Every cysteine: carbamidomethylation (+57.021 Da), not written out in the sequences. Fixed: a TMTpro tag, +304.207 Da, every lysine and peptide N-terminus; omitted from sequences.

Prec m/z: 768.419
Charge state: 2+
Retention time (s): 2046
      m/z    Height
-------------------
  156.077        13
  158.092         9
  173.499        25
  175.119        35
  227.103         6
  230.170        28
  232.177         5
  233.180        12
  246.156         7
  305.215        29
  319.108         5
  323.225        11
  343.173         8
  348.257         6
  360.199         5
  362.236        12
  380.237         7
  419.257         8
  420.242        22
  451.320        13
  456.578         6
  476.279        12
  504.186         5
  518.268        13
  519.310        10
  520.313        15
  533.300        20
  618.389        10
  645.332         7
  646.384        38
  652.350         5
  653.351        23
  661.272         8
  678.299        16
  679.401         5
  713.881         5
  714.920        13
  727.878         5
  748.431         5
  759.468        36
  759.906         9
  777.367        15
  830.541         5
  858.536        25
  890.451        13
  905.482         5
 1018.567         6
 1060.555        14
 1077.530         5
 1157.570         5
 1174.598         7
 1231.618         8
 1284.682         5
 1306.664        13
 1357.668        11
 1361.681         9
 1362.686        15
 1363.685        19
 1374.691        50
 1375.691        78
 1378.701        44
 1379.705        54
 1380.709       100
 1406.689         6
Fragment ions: y1 (175.12), y2 (246.16), y3 (360.20), y5 (518.27), y6 (678.30), y7 (777.37), y8 (890.45), y10 (1060.56), y11 (1174.60), b1 (362.24), b2 (476.28), b3 (533.30), b4 (646.38), b5 (759.47), b6 (858.54), b7 (1018.57), y1-NH3 (158.09), y3-NH3 (343.17), y6-NH3 (661.27), y11-NH3 (1157.57), a4 (618.39), a6 (830.54), precursor-NH3++ (759.91), internal CGT (319.11), intact tag (305.22)
Proposed peptide: GNGLLVCGTNAR (0.99)
Explained intensity: 35%; From protein: Semaphorin-7A (Sema7a, A6J4Y5); Residues: 134-145; Precursor neutral mass: 1534.823 Da

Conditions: The biological source of the sample is Rattus norvegicus. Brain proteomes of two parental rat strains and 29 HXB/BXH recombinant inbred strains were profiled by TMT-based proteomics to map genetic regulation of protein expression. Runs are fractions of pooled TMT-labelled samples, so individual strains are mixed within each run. Conditions of this sample: material: whole brain. Enzymatic digestion was performed using trypsin. Fragmentation was carried out by HCD, with Orbitrap Fusion as the instrument.